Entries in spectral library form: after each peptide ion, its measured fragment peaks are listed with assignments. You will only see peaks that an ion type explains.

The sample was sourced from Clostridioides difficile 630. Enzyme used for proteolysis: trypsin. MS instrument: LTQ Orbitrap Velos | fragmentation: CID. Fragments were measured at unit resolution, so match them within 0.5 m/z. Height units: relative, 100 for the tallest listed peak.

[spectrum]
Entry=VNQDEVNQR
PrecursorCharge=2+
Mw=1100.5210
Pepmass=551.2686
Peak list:
214.10 / 14 <b2>
303.18 / 15 <y2>
342.20 / 12 <b3>
417.26 / 69 <y3>
418.27 / 12 <y3 13C>
435.84 / 30 <y7-H2O^2>
444.82 / 46 <y7^2>
457.24 / 12 <b4>
501.84 / 53 <y8^2>
516.34 / 42 <y4>
517.33 / 12 <y4 13C>
542.57 / 100 <precursor-H2O^2>
569.26 / 9 <b5-NH3>
586.26 / 14 <b5>
645.37 / 32 <y5>
646.37 / 7 <y5 13C>
668.30 / 13 <b6-NH3>
685.34 / 18 <b6>
760.40 / 64 <y6>
761.40 / 18 <y6 13C>
871.43 / 9 <y7-NH3>
888.46 / 64 <y7>
889.45 / 17 <y7 13C>
Assignment confidence: 0.99